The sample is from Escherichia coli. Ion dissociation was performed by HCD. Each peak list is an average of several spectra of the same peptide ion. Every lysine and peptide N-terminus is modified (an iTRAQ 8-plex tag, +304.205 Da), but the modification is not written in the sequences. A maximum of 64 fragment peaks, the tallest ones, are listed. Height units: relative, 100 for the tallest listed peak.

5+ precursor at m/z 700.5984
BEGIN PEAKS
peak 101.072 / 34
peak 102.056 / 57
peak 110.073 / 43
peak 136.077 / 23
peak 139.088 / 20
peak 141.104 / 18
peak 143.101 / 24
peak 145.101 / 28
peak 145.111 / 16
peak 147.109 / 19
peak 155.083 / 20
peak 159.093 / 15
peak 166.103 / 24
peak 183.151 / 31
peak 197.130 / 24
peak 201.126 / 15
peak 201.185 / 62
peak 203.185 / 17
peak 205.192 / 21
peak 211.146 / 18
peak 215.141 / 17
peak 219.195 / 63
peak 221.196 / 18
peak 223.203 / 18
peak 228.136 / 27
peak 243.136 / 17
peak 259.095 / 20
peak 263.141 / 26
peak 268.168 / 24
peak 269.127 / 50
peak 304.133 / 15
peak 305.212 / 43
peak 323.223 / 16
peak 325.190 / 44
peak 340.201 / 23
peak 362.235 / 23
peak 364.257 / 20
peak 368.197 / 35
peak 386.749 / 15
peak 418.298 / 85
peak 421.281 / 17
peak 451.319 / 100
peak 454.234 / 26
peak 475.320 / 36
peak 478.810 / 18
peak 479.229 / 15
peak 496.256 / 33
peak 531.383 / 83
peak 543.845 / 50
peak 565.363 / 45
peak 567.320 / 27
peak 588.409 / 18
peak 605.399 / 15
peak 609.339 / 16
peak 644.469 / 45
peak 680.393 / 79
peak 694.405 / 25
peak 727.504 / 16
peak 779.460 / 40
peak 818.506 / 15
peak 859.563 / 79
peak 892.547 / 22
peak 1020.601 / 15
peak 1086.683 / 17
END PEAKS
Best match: LLLTNPLGSTELELNAQPGNVQLVDNK - 0.90
Calculated monoisotopic mass: 3497.9555 Da | Backbone bonds with an ion: 11 of 26 | Source protein: Outer-membrane lipoprotein LolB (lolB, P61320) | Position in protein: 83-109 | Residues the ladder does not order: T4-N5, P6-Q17, P18-V21
Identified fragments:
  451.319 y(1)
  418.298 b(1)
  531.383 b(2)
  680.393 y(3)
  859.563 b(5)
  102.056 imm E
  269.127 internal PGN
  565.363 y(2)
  644.469 b(3)
  325.190 internal NPL
  305.212 cleaved tag
  779.460 y(4)
  368.197 internal PGNV
  101.072 imm Q
  496.256 internal PGNVQ
  694.405 y(10)(2+)
  268.168 internal PLG
  892.547 y(5)
  609.339 internal PGNVQL
  727.504 b(4)-18
  1020.601 y(6)